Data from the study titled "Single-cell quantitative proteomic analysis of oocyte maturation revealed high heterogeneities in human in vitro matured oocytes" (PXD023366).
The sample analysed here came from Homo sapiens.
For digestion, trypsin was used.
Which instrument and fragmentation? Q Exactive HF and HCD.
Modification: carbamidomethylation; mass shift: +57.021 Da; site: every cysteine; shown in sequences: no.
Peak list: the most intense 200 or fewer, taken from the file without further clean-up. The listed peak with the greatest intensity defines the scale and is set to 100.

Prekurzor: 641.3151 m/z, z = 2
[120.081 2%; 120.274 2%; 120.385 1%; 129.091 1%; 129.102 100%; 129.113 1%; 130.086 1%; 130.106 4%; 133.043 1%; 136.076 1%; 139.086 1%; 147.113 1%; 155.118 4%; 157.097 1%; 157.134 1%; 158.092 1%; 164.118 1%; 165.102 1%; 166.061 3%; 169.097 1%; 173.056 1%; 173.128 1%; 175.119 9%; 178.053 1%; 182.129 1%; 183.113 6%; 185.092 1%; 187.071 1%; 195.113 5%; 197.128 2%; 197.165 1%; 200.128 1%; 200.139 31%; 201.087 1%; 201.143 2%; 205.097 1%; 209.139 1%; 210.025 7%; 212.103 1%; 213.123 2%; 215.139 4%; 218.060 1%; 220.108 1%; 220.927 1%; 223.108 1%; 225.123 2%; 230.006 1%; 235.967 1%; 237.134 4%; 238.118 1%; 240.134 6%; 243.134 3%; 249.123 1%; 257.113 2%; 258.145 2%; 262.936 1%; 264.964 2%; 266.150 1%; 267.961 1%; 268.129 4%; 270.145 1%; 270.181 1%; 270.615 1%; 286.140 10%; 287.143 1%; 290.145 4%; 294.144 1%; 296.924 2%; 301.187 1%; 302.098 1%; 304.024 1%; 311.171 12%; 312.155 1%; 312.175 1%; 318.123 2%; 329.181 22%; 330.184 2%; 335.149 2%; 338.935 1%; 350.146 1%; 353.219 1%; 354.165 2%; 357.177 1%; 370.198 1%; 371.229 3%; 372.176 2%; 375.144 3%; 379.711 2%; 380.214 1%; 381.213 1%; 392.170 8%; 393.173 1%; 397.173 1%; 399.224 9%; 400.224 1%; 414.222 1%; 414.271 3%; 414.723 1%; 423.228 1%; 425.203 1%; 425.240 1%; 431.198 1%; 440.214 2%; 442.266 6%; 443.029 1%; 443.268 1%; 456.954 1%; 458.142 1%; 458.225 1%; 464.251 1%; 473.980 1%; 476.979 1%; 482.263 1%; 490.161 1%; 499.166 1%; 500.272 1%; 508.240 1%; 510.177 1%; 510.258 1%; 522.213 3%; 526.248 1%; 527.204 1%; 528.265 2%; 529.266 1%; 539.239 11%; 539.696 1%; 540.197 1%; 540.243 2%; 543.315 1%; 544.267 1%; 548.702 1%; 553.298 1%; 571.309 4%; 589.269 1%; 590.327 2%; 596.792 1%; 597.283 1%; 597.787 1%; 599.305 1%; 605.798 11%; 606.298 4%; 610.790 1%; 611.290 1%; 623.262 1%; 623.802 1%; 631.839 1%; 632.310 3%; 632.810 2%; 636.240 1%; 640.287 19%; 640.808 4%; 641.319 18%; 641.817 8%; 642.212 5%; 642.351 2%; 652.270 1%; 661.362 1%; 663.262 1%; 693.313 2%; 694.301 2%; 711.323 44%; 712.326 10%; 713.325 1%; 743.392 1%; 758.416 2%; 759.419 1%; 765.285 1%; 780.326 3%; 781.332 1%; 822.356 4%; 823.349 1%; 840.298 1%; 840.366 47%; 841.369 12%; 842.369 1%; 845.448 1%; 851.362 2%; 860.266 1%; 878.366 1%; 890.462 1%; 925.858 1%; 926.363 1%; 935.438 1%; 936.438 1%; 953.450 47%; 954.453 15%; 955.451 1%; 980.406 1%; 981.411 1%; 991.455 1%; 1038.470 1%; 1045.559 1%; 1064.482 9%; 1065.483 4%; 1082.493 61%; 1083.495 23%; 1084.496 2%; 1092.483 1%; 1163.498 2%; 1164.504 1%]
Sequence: AKELEATFGCR
Confidence: almost certain, 99%
Modified residues: only the fixed ones
Calculated monoisotopic mass: 1280.6183 Da
Precursor error: -2.1 ppm
Intensity explained: 63%
Cleavages seen: 9 of 10
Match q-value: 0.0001
Peak assignments: 175.12 [y1], 335.15 [y2], 392.17 [y3], 539.24 [y4], 711.32 [y6], 840.37 [y7], 953.45 [y8], 1082.49 [y9], 605.80 [y10 2+], 200.14 [b2], 329.18 [b3], 442.27 [b4], 571.31 [b5], 743.39 [b7], 890.46 [b8], 158.09 [y1-NH3], 318.12 [y2-NH3], 375.14 [y3-NH3], 522.21 [y4-NH3], 623.26 [y5-NH3], 693.31 [y6-H2O], 694.30 [y6-NH3], 822.36 [y7-H2O], 935.44 [y8-H2O], 1064.48 [y9-H2O], 596.79 [y10-H2O 2+], 597.28 [y10-NH3 2+], 182.13 [b2-H2O], 183.11 [b2-NH3], 311.17 [b3-H2O], 312.16 [b3-NH3], 425.24 [b4-NH3], 553.30 [b5-H2O], 301.19 [a3], 414.27 [a4], 543.32 [a5], 632.31 [precursor-H2O 2+], 641.32 [precursor 2+], 201.09 [int. EA], 205.10 [int. FG], 215.14 [int. EL-CO], 218.06 [int. GC], 225.12 [int. EL-H2O], 240.13 [int. KE-H2O], 243.13 [int. EL], 249.12 [int. TF], 258.15 [int. KE], 353.22 [int. KEL-H2O], 354.17 [int. ELE-H2O], 371.23 [int. KEL], 372.18 [int. ELE], 500.27 [int. KELE], 120.08 [imm. F], 129.11 [imm. R], 133.04 [imm. C(cam)], 201.14 [b2 isotope], 312.18 [b3-H2O isotope], 330.18 [b3 isotope], 393.17 [y3 isotope], 443.27 [b4 isotope], 540.24 [y4 isotope], 597.79 [y10-NH3 2+ isotope], 606.30 [y10 2+ isotope], 632.81 [precursor-H2O 2+ isotope], 641.82 [precursor 2+ isotope], 712.33 [y6 isotope], 713.33 [y6 2nd isotope], 841.37 [y7 isotope], 842.37 [y7 2nd isotope], 936.44 [y8-H2O isotope], 954.45 [y8 isotope], 955.45 [y8 2nd isotope], 1065.48 [y9-H2O isotope], 1083.50 [y9 isotope], 1084.50 [y9 2nd isotope]